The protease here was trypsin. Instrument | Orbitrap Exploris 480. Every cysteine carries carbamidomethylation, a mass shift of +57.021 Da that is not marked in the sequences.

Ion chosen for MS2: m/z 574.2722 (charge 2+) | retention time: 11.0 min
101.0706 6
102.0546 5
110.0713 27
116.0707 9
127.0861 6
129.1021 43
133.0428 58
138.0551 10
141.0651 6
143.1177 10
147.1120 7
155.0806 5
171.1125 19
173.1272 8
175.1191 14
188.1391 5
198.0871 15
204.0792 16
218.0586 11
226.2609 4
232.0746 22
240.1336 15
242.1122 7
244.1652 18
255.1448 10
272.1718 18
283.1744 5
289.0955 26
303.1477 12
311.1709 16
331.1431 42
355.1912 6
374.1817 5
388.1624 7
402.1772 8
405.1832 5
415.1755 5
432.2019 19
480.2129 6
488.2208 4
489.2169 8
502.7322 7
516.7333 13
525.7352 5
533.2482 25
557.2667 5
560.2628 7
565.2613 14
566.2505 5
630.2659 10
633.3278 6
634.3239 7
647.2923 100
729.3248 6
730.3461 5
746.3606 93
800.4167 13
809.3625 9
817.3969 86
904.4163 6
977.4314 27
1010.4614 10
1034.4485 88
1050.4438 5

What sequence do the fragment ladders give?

A precursor at m/z 574.2722 with charge 2+ means a neutral mass of 1146.530 Da.

We read the y series from the C-terminus, starting from water plus a proton (19.018):
y1 175.1191: +156.1013 = R
y2 272.1718: +97.0527 = P
y3 432.2019: +160.0301 = C(+57.02)
y4 533.2482: +101.0463 = T
y5 647.2923: +114.0441 = N
y6 746.3606: +99.0683 = V
y7 817.3969: +71.0363 = A
y8 977.4314: +160.0345 = C(+57.02)
y9 1034.4485: +57.0171 = G
Last y -> MH+ (whole peptide): 113.09 = L/I

b ions, from the N-terminus, starting at a proton (1.007):
b2 171.1125: +170.1052 = a gap (could be A + V, or G + L/I, in either order)
b3 331.1431: +160.0306 = C(+57.02)
b4 402.1772: +71.0341 = A

The peptide matched here is IGCAVNTCPR; its mass is calculated as 1146.527 Da. Note that the steps do not separate L from I.

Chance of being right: 99%
Labelled peaks:
y5+: 647.2923
y6+: 746.3606
y9+: 1034.4485
y7+: 817.3969
imm(C(cam)): 133.0428
b3+: 331.1431
y8+: 977.4314
int(GCA): 289.0955
y4+: 533.2482
int(CA): 232.0746
b2+: 171.1125
y3+: 432.2019
y2+: 272.1718
int(CA-CO): 204.0792
prec-H2O++: 565.2613
y1+: 175.1191
a3+: 303.1477
int(GC): 218.0586
a2+: 143.1177
y2-NH3+: 255.1448
y5-NH3+: 630.2659
b4+: 402.1772
y8++: 489.2169
int(GCAV): 388.1624
y8-H2O++: 480.2129
y3-NH3+: 415.1755